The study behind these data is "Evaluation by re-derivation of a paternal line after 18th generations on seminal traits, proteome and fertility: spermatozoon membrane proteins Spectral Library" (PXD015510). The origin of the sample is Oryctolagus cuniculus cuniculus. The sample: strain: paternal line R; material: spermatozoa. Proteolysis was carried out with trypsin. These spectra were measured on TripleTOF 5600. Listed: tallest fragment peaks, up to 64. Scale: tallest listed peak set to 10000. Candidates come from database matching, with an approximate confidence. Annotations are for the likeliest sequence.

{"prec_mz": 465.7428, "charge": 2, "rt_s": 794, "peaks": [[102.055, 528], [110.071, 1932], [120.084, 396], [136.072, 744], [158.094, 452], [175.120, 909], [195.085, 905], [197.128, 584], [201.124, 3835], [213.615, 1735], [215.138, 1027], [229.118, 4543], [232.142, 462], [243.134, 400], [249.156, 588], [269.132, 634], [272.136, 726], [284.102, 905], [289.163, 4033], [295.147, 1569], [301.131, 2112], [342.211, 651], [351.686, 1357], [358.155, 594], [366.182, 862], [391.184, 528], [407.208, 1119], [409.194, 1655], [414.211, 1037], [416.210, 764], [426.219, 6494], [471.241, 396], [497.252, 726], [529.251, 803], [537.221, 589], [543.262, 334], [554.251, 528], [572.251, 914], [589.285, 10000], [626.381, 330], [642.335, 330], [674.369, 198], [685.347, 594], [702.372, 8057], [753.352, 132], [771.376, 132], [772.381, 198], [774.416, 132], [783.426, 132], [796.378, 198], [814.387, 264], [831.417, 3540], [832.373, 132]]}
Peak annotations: y1 (175.120), y2 (232.142), y3 (289.163), y4 (426.219), y4(2+) (213.615), y5 (589.285), y5(2+) (295.147), y6 (702.372), y6(2+) (351.686), y7 (831.417), y7(2+) (416.210), b2 (229.118), b5 (642.335), y1-NH3 (158.094), y3-NH3 (272.136), y4-NH3 (409.194), y5-NH3 (572.251), y6-NH3 (685.347), y7-NH3 (814.387), y7-H2O(2+) (407.208), a2 (201.124), int EI-CO (215.138), int EI (243.134), int YH (301.131), int EIYH (543.262), E immonium (102.055), H immonium (110.071)
Potential peptides:
  VEIYHGGR: 0.99
Modifications: none
Calculated mass: 929.4719 Da
Mass error: -0.9 ppm
Cleavages seen: 7 of 7
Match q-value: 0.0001
Protein match: Scavenger receptor cysteine-rich domain-containing protein DMBT1 (Dmbt1, Q95218)
Residues: 1083-1090
Observed mass: 929.471 Da
Stretches of unproven order: none